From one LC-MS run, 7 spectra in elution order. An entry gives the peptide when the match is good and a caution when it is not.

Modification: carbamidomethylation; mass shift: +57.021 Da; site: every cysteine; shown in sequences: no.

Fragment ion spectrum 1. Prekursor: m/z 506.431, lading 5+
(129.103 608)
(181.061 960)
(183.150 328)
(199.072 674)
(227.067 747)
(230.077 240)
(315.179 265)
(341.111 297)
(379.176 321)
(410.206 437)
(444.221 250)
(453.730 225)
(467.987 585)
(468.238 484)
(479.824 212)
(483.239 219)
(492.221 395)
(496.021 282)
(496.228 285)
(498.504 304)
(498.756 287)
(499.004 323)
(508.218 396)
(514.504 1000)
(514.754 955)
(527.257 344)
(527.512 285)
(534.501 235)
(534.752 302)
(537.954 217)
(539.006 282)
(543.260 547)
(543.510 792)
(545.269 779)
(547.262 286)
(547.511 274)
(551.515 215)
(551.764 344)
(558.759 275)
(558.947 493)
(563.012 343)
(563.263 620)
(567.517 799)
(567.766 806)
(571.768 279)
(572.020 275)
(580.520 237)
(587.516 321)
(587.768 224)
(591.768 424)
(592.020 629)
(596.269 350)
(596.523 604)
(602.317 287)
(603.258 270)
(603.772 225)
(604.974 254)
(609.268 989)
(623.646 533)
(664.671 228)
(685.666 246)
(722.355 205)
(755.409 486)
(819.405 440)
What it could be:
1. EDNDGEGHARPQSGMKPLTEGM(+15.99)R	0.90
Explained peaks: y5 = 609.268 | y5-CH4SO = 545.269 | b2-H2O = 227.067 | y17³⁺ = 623.646 | y15³⁺ = 558.947 | y7-CH4SO = 755.409 | y7 = 819.405 | y7²⁺ = 410.206 | y4 = 508.218 | y3 = 379.176 | b3-H2O = 341.111 | y3-CH4SO = 315.179 | y4-CH4SO = 444.221 | y19³⁺ = 685.666 | y13³⁺ = 483.239 | y6 = 722.355

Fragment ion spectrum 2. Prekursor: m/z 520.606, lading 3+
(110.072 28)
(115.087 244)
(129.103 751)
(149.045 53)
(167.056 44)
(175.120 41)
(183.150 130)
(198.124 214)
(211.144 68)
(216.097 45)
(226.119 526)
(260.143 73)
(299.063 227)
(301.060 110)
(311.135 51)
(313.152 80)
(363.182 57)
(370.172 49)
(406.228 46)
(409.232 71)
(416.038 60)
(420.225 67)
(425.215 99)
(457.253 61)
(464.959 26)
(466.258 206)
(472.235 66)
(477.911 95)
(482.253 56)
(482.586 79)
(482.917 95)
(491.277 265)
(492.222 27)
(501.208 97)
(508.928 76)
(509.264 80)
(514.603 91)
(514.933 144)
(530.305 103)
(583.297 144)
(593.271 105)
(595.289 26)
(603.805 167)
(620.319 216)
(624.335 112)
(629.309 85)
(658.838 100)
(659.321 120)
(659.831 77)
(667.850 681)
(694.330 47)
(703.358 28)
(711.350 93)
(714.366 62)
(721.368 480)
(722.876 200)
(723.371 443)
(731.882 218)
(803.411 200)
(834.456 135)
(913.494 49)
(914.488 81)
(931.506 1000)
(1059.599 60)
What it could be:
1. PQSGMKPLTEGMRK	0.99
Explained peaks: y8 = 931.506 | y1-H2O = 129.103 | y12²⁺ = 667.850 | b2 = 226.119 | y6 = 721.368 | y13-NH3²⁺ = 723.371 | y4 = 491.277 | y13²⁺ = 731.882 | y5 = 620.319 | a2 = 198.124 | y8²⁺ = 466.258 | y13-H2O²⁺ = 722.876 | precursor-NH3³⁺ = 514.933 | y7 = 834.456 | int. PL-CO = 183.150 | y11²⁺ = 624.335 | y9²⁺ = 530.305 | b5 = 501.208 | precursor-H2O³⁺ = 514.603 | b6 = 629.309 | b3 = 313.152 | int. MK = 260.143 | int. PL = 211.144 | b8²⁺ = 420.225 | y8-H2O²⁺ = 457.253 | y9 = 1059.599 | b4 = 370.172 | y8-H2O = 913.494 | int. QS = 216.097 | y6-H2O = 703.358

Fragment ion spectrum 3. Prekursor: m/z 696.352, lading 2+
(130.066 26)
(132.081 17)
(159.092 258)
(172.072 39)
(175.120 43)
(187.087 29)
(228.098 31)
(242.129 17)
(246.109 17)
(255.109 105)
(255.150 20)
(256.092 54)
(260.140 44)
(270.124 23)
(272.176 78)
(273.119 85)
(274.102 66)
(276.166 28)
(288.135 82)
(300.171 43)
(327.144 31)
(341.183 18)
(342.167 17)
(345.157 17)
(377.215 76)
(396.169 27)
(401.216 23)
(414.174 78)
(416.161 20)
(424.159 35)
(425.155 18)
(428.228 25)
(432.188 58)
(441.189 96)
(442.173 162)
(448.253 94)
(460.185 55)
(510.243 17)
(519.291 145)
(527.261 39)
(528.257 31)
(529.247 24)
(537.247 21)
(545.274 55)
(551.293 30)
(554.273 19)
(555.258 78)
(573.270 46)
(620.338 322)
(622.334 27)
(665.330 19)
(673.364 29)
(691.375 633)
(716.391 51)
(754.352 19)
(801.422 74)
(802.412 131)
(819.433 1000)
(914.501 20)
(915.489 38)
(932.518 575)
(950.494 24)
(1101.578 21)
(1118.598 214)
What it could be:
1. N(+0.98)GTWLQATAATTR	0.98
Explained peaks: y8 = 819.433 | y7 = 691.375 | y9 = 932.518 | y6 = 620.338 | immonium W = 159.092 | y10 = 1118.598 | b4-H2O = 442.173 | y5 = 519.291 | y8-NH3 = 802.412 | y4 = 448.253 | int. TW = 288.135 | b5-H2O = 555.258 | int. WL-CO = 272.176 | y3 = 377.215 | y8-H2O = 801.422 | b3 = 274.102 | a4 = 432.188 | a5 = 545.274 | b4 = 460.185 | b3-H2O = 256.092 | b5 = 573.270 | int. TW-CO = 260.140 | int. WL = 300.171 | y1 = 175.120 | y9-NH3 = 915.489 | int. GTW-H2O = 327.144 | y10-NH3²⁺ = 551.293 | y7-H2O = 673.364 | y2 = 276.166 | int. WLQ = 428.228 | y8-H2O²⁺ = 401.216 | int. TW-H2O = 270.124 | y10-NH3 = 1101.578 | y9-H2O = 914.501 | b7-H2O = 754.352 | int. GTW = 345.157 | a3 = 246.109

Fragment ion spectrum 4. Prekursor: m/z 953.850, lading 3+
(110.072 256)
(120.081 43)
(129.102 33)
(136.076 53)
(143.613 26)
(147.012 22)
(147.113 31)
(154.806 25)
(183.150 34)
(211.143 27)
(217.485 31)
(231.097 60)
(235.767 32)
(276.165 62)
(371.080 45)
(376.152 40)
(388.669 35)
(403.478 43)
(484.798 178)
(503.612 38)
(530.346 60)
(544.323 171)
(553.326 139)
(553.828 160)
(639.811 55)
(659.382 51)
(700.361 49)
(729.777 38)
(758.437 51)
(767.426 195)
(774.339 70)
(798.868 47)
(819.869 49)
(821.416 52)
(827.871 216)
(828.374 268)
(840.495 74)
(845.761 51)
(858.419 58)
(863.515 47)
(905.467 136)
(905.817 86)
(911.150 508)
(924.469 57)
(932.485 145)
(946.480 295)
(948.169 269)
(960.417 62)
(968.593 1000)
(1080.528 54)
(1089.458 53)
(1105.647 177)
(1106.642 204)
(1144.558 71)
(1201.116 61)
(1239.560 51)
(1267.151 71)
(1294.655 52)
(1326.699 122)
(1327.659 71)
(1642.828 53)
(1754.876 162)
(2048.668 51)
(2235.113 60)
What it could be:
1. LGRLFLYSFNDNNSIHPLVEVQRK	0.90
Explained peaks: y8 = 968.593 | b16²⁺ = 946.480 | precursor-NH3³⁺ = 948.169 | immonium H = 110.072 | y9 M+1 = 1106.642 | y13²⁺ = 767.426 | y8²⁺ = 484.798 | y9 = 1105.647 | y9-H2O²⁺ = 544.323 | b15 = 1754.876 | y9²⁺ M+1 = 553.828 | y9²⁺ = 553.326 | b11 = 1326.699 | y21²⁺ = 1267.151 | y4 = 530.346 | y18²⁺ = 1080.528 | immonium Y = 136.076 | b14²⁺ = 821.416 | y5 = 659.382 | y6 = 758.437 | b7 = 863.515 | immonium F = 120.081 | int. PL-CO = 183.150 | y1-H2O = 129.102 | y1 = 147.113 | int. PL = 211.143

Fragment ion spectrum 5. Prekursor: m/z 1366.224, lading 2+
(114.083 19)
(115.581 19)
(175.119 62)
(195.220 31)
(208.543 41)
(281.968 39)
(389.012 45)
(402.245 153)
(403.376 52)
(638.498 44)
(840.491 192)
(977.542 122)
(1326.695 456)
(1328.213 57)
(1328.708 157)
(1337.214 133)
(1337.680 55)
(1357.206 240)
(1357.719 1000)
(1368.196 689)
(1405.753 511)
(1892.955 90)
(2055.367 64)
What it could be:
1. LGRLFLYSFNDNNSIHPLVEVQR	0.60
Explained peaks: precursor-NH3²⁺ = 1357.719 | y12 = 1405.753 | b11 = 1326.695 | precursor-H2O²⁺ = 1357.206 | y7 = 840.491 | y3 = 402.245 | y8 = 977.542 | y1 = 175.119

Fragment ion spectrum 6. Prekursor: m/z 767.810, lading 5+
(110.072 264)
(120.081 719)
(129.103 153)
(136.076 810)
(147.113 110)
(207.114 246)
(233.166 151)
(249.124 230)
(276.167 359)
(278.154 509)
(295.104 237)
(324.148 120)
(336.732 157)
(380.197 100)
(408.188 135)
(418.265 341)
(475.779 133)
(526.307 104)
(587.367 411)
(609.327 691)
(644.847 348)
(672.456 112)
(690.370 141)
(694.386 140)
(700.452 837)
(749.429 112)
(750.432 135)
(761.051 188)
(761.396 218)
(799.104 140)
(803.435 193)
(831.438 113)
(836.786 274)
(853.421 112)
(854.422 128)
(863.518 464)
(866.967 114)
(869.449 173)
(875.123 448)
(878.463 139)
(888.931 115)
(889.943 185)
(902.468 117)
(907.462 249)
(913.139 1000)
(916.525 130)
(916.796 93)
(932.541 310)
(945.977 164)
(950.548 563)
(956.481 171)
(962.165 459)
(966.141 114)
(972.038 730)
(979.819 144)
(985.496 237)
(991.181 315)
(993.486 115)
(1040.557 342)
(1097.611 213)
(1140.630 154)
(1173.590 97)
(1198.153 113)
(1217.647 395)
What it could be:
1. LGRLFLYSFNDNNSIHPLVEVQRKDTSAILDMK isolated at M+1	0.85
Explained peaks: y24³⁺ = 913.139 | b6 = 700.452 | immonium Y = 136.076 | y17²⁺ = 972.038 | immonium F = 120.081 | b8 = 950.548 | y2 = 278.154 | b7 = 863.518 | y25³⁺ = 962.165 | y23³⁺ = 875.123 | b5 = 587.367 | y18²⁺ = 1040.557 | y26³⁺ = 991.181 | b8-H2O = 932.541 | y22³⁺ = 836.786 | immonium H = 110.072 | b9 = 1097.611 | b15-NH3²⁺ = 869.449 | y20²⁺ = 1140.630 | y1-H2O = 129.103 | y8 = 878.463 | b8²⁺ = 475.779 | y9 = 993.486 | y15²⁺ = 866.967 | a6 = 672.456 | y1 = 147.113

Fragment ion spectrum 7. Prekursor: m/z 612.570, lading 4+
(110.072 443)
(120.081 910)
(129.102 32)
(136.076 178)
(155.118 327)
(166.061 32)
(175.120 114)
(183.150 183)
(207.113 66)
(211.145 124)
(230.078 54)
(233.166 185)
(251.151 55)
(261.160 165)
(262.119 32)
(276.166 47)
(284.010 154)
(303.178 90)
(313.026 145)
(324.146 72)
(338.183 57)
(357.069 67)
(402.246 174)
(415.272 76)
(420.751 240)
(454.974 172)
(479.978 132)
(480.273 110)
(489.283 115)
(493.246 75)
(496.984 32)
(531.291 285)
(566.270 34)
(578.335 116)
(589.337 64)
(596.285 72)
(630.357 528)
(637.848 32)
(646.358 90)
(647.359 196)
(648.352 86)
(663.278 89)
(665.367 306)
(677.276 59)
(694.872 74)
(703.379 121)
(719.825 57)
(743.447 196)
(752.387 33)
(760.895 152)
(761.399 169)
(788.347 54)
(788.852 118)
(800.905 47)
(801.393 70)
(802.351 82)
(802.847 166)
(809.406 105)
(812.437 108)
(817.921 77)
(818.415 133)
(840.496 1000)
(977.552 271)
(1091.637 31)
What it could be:
1. (+42.01)-LFLYSFNDNNSIHPLVEVQR	0.90
Explained peaks: y7 = 840.496 | immonium F = 120.081 | y5 = 630.357 | immonium H = 110.072 | y4 = 531.291 | y8 = 977.552 | y7²⁺ = 420.751 | y6 = 743.447 | int. FL-CO = 233.166 | int. PL-CO = 183.150 | immonium Y = 136.076 | y3 = 402.246 | y13²⁺ M+1 = 761.399 | int. FL = 261.160 | y13²⁺ = 760.895 | y14²⁺ M+1 = 818.415 | int. PL = 211.145 | y12²⁺ = 703.379 | y8²⁺ = 489.283 | y1 = 175.120 | y8-H2O²⁺ = 480.273 | y14-NH3²⁺ = 809.406 | y2 = 303.178 | y11²⁺ = 646.358 | b5-H2O = 648.352 | y14²⁺ = 817.921 | y12-NH3²⁺ = 694.872 | y10²⁺ = 589.337 | int. SIH = 338.183 | int. IH = 251.151 | int. ND = 230.078 | y13-NH3²⁺ = 752.387 | int. FN = 262.119 | y11-NH3²⁺ = 637.848

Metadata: Species: Homo sapiens. For digestion, trypsin was used. Ion dissociation was performed by HCD.